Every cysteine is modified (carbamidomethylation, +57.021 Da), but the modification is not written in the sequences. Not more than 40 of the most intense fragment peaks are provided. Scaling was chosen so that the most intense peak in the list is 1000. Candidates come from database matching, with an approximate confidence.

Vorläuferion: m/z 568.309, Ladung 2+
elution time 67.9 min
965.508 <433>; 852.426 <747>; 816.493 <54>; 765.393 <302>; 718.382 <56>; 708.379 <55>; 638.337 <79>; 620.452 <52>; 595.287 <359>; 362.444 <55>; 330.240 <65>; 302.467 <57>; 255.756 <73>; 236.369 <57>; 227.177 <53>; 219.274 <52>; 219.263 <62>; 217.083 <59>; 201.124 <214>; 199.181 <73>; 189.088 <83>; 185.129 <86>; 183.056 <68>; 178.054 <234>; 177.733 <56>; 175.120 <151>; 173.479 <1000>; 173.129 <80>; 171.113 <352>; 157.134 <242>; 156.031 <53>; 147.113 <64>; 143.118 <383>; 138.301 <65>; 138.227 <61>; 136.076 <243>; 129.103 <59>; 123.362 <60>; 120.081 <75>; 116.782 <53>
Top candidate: AVLSGLGFSER
ID confidence: almost certain, 99%
Mods: none
Elemental formula: C50H82N14O16
Monoisotopic mass: 1134.6033 Da
From protein: ABC transporter, ATP-binding protein (DVU_3052, Q726Q4)
Location: 137-147
Organism: Nitratidesulfovibrio vulgaris
Neutral mass: 1134.603 Da
Residues the ladder does not order: A1-V2, G7-E10
Peak annotations: 120.08 is imm(F), 143.12 is a2, 171.11 is b2, 173.13 is int. LS-CO, 175.12 is y1, 189.09 is int. SE-CO, 201.12 is int. LS, 217.08 is int. SE, 595.29 is y5, 708.38 is y6, 765.39 is y7, 852.43 is y8, 965.51 is y9

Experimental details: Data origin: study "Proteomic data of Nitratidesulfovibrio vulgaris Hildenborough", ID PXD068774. Species of origin: Nitratidesulfovibrio vulgaris str. Hildenborough. Recorded for this sample: strain: Hildenborough DSM 644; material: whole cell pellet; treatment: no sulfamethoxazole; dose: 0 µM; medium: hydrogen, acetate, sulfate; time: day 31, late stationary phase; extract: tryptic digest of crude extract. Enzymatic digestion was performed using trypsin. Fragmentation by HCD; spectra measured on Orbitrap Fusion.